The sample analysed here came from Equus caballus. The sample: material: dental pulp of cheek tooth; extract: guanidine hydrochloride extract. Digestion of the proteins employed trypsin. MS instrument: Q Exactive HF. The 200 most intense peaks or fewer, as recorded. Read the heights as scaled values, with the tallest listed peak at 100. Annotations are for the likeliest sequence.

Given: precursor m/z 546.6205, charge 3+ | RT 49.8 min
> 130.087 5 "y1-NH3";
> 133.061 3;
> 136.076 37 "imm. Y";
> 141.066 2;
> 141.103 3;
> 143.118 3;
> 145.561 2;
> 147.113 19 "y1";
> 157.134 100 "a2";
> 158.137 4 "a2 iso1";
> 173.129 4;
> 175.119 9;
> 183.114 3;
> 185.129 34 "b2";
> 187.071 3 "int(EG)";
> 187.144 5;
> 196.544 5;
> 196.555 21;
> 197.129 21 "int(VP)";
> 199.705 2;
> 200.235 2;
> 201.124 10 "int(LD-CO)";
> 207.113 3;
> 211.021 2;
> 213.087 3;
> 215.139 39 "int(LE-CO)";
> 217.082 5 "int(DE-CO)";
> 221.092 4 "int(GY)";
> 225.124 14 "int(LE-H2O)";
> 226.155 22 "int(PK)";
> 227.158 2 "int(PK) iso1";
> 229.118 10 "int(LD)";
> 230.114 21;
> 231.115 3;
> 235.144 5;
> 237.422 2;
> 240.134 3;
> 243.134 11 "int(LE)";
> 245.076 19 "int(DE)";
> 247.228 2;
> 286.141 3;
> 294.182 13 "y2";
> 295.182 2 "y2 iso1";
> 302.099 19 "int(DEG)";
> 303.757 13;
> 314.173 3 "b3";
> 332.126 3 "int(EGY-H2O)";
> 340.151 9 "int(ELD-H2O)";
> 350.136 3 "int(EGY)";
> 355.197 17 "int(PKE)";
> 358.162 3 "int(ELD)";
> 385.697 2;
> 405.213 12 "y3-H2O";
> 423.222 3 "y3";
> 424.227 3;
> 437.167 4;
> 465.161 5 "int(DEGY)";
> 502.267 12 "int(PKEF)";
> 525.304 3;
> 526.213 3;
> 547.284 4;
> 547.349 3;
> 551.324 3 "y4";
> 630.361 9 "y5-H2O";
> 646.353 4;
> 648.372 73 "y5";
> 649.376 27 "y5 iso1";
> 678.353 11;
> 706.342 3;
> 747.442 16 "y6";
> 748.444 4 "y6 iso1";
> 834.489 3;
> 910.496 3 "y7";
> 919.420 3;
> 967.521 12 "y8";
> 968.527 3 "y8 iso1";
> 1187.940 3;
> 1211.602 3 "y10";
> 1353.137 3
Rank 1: ALELDEGYVPKEFK
Assignment confidence: 99%
Runners-up: n/a
Modifications: none
Chemical formula: C76H116N16O24
Theoretical neutral mass: 1636.8348 Da
Matched intensity: 78%
Termini: one end was not made by the enzyme
Stretches of unproven order: A1-L2, D5-E6